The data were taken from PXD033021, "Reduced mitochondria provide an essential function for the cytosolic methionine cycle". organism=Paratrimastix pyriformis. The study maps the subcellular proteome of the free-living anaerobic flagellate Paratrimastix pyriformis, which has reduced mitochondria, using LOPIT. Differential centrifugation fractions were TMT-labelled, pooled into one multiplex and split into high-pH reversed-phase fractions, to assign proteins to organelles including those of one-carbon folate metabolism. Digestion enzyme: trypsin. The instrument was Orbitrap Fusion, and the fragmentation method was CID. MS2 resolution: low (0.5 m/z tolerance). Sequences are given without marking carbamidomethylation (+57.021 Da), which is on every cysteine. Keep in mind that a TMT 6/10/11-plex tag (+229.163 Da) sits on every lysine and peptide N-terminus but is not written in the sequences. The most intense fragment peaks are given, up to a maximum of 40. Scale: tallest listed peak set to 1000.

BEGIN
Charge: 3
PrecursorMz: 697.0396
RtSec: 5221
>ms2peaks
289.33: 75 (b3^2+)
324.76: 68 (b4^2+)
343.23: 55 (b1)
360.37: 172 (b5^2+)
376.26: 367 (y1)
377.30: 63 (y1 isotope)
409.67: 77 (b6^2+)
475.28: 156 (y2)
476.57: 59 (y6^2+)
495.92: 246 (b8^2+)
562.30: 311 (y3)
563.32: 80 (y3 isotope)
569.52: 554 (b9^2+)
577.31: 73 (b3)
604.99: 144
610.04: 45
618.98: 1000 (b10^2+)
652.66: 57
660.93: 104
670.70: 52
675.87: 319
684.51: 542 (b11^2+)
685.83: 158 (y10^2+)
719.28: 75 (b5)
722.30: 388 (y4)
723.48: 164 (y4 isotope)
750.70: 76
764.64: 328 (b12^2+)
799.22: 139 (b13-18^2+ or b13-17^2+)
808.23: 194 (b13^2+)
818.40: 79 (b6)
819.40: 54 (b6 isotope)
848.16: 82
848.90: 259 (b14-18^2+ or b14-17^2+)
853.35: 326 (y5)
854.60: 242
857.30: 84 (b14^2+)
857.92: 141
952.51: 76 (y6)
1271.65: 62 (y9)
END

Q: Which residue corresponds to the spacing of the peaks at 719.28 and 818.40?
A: The residue matching the gap of 99.12 is valine (V), residue mass 99.07.

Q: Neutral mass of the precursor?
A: 2088.097 Da, which is the difference m/z − 1.00728 multiplied by 3.

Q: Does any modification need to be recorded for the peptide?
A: Yes: oxidation on M9.

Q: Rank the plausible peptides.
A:
- LPHAAVGDM[Oxidation]VMCSVK: very high, 99%

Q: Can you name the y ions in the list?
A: y1, y2, y3, y4, y5, y6, y9 and y10.

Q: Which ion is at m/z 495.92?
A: The ion b8^2+ gives the peak at m/z 495.92; it corresponds to the first 8 residues (LPHAAVGD), charge 2+.

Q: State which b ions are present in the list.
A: b1, b3, b4, b5, b6, b8, b9, b10, b11, b12, b13 and b14.